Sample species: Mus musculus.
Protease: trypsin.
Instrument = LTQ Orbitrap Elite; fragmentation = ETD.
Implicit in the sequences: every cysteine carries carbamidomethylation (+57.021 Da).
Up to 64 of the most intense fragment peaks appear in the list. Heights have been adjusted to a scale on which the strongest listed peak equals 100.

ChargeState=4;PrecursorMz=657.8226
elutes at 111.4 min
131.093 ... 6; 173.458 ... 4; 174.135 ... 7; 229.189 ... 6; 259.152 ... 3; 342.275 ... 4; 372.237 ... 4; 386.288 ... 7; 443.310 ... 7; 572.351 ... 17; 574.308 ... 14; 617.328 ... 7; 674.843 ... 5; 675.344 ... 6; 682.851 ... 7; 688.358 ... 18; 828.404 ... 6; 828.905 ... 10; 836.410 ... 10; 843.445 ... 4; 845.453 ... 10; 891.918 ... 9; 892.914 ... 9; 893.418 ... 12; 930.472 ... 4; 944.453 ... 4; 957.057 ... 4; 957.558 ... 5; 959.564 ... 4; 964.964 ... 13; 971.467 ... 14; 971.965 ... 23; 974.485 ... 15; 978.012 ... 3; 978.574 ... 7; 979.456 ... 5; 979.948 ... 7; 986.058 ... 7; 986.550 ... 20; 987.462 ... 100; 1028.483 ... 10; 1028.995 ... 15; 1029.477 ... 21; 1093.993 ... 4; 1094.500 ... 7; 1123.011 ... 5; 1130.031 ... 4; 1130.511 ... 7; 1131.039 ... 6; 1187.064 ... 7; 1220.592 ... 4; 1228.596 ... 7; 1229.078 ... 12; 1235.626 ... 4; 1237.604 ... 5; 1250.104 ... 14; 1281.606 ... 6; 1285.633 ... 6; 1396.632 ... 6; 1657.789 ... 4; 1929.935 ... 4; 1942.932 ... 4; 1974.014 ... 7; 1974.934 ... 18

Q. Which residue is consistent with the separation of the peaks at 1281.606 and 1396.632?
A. The interval measures 115.026 and matches aspartate (D), residue mass 115.027.

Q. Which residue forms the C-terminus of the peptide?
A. K, lysine.

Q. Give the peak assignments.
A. 131.093 is z1 +K; 259.152 is z2 +Q; 372.237 is z3 +L; 574.308 is z5 +AM; 688.358 is z6 +N; 617.328 is z10(2+); 674.843 is z11(2+) +D; 828.404 is z14(2+) +GYS; 892.914 is z15(2+) +E; 1942.932 is z17 +GT; 971.965 is z17(2+); 1029.477 is z18(2+) +D; 1093.993 is z19(2+) +E; 1228.596 is z22(2+) +VIG; 174.135 is c1 +R; 386.288 is c3 +VI; 443.310 is c4 +G; 572.351 is c5 +E; 845.453 is c8 +DGT; 974.485 is c9 +E; 1281.606 is c12 +GYS; 1396.632 is c13 +D; 828.905 is c15(2+) +LF; 971.467 is c17(2+) +RE; 1028.483 is c18(2+) +N; 1250.104 is c22(2+); 675.344 is z11(2+) iso1; 893.418 is z15(2+) iso1; 1094.500 is z19(2+) iso1

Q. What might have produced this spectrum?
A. RVIGEDGTEGYSDLFRENAMLQK
Conf.: 98%

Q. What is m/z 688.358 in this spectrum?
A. m/z: 688.358 | Ion: z6 | Description: the last 6 residues (NAMLQK), charge 1+